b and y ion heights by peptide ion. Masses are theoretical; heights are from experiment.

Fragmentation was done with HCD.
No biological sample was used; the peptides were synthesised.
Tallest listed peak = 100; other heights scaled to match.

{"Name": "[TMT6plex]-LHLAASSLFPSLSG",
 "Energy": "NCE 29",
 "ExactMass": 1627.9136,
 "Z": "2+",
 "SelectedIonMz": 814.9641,
 "ions": {"163.071": [3, "y2"],"276.155": [6, "y3"],"343.254": [4, "b1"],"363.187": [3, "y4"],"455.271": [29, "b7 2+"],"460.240": [100, "y5"],"480.313": [3, "b2"],"511.813": [36, "b8 2+"],"585.348": [49, "b9 2+"],"593.397": [6, "b3"],"607.309": [16, "y6"],"633.874": [10, "b10 2+"],"664.434": [9, "b4"],"677.390": [15, "b11 2+"],"733.932": [4, "b12 2+"],"735.471": [10, "b5"],"777.448": [5, "b13 2+"],"822.503": [7, "b6"],"909.536": [11, "b7"],"1022.620": [36, "b8"],"1169.688": [98, "b9"],"1353.773": [1, "b11"]}}

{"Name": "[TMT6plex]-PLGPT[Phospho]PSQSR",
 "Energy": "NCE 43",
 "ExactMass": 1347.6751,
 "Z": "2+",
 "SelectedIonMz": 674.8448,
 "ions": {"175.119": [55, "y1"],"262.151": [12, "y2"],"327.223": [8, "b1"],"390.210": [9, "y3"],"440.307": [51, "b2"],"477.242": [4, "y4"],"497.328": [67, "b3"],"574.294": [100, "y5"],"594.381": [3, "b4"]}}

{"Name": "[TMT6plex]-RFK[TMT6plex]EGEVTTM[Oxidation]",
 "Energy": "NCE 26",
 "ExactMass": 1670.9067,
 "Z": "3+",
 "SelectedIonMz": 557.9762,
 "ions": {"166.053": [68, "y1"],"267.101": [35, "y2"],"368.149": [7, "y3"],"510.324": [34, "b4 2+"],"603.356": [31, "b6 2+"],"652.890": [47, "b7 2+"],"653.281": [5, "y6"],"703.414": [82, "b8 2+"],"753.938": [100, "b9 2+"]}}

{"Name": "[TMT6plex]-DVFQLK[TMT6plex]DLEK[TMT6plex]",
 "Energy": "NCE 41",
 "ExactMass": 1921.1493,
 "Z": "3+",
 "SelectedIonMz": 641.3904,
 "ions": {"345.197": [100, "b1"],"376.276": [100, "y1"],"444.266": [50, "b2"],"505.318": [29, "y2"],"545.847": [11, "y5 2+"],"591.334": [42, "b3"],"595.371": [17, "b6 2+"],"602.389": [7, "y6 2+"],"618.402": [58, "y3"],"652.884": [72, "b7 2+"],"709.426": [7, "b8 2+"],"719.393": [56, "b4"],"733.429": [34, "y4"],"739.953": [21, "y8 2+"],"773.948": [16, "b9 2+"],"789.487": [18, "y9 2+"],"832.477": [23, "b5"]}}

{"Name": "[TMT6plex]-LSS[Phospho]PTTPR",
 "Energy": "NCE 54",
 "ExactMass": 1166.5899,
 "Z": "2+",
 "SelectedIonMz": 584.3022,
 "ions": {"175.119": [100, "y1"],"272.172": [58, "y2"],"343.254": [57, "b1"],"373.219": [8, "y3"],"430.286": [27, "b2"],"571.320": [15, "y5"]}}